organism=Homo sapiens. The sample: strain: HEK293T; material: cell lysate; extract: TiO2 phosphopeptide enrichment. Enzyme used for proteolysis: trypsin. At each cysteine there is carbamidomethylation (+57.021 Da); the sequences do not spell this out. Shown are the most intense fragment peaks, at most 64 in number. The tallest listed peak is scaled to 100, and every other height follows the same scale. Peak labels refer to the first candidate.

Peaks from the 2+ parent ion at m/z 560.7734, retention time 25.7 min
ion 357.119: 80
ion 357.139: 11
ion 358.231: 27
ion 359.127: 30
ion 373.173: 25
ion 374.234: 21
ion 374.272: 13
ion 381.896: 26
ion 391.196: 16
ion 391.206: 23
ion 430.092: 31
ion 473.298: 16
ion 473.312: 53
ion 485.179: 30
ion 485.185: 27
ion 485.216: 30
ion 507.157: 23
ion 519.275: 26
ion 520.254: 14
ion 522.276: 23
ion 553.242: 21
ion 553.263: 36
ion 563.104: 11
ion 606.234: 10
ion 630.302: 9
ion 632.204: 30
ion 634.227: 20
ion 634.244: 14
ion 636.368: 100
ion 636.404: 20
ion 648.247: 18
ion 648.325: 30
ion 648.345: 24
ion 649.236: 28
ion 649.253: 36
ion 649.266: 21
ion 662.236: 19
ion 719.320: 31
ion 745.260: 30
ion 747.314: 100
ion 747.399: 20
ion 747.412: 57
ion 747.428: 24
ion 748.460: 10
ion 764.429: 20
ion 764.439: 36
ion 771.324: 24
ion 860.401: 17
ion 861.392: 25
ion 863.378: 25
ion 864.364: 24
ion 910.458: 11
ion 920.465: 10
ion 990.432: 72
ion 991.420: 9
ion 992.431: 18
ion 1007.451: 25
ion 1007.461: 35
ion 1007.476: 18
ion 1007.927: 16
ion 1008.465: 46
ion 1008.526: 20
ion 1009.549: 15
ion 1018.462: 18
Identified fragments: 374.23: y3, 473.31: y4, 636.37: y5, 764.43: y6, 1007.46: y7, 357.12: b2, 485.18: b3, 648.25: b4, 747.31: b5, 860.40: b6, 747.40: y6-NH3, 990.43: y7-NH3, 719.32: a5, 391.20: int QYV, 634.23: int Y(ph)QYV
Top hit: IY(ph)QYVINK
Reliability: very high, 99%
PTMs: phosphorylation on Y2
Formula: C50H78N11O16P
Mass error: -3.8 ppm
Backbone bonds with an ion: 6 of 7
Stretches of unproven order: N7-K8